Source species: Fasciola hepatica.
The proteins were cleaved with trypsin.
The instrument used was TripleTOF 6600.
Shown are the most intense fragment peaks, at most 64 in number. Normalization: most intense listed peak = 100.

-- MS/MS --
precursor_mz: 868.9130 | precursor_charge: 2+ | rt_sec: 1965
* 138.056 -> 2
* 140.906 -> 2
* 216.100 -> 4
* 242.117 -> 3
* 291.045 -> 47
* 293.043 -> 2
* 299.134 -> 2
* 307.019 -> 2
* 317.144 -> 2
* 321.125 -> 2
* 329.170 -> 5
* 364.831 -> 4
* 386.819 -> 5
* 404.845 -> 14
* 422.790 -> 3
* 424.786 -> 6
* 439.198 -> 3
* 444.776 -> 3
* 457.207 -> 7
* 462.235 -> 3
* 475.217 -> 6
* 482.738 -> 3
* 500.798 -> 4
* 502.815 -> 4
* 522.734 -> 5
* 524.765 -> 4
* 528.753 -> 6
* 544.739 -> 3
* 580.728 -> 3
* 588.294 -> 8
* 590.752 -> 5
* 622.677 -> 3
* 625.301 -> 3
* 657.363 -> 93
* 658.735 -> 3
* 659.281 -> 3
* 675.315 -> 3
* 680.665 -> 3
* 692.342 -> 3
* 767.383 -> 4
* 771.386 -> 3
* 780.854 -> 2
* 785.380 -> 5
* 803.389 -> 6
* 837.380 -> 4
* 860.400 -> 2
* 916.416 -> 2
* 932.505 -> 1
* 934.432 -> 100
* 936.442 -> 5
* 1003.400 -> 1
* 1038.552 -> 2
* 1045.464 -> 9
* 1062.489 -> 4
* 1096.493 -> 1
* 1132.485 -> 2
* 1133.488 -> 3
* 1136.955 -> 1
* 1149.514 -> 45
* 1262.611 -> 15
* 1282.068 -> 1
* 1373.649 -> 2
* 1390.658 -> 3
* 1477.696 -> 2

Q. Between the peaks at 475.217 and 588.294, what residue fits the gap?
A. The interval measures 113.077 and matches leucine or isoleucine (L/I), residue mass 113.084.

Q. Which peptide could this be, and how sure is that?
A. ASTSQISQPPDYWEK
Est. probability: 0.99
Also possible: none

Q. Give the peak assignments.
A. y7 at 934.432 | y9 at 1149.514 | y10 at 1262.611 | y8-NH3 at 1045.464 | b6 at 588.294 | b5-H2O at 457.207 | b8 at 803.389 | b5 at 475.217 | b8-H2O at 785.380 | y8-H2O++ at 522.734 | SQ internal at 216.100 | y8 at 1062.489 | y6 at 837.380 | y3 at 462.235 | y4 at 625.301 | b3-H2O at 242.117 | b7 at 675.315 | y11 at 1390.658 | PPDYW internal at 659.281 | TSQ internal at 317.144 | y12 at 1477.696 | y7-H2O at 916.416 | y13-H2O++ at 780.854 | precursor-NH3++ at 860.400 | y11-NH3 at 1373.649 | TSQ-H2O internal at 299.134 | y9-NH3 at 1132.485

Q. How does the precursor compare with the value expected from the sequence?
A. Calc. m/z 868.9099, error +3.5 ppm.

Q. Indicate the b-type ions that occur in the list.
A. b5, b6, b7 and b8.

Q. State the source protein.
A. Uncharacterized protein (D915_002029, A0A4E0RII0), residues 713 to 727.

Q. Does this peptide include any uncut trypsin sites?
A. The peptide contains none.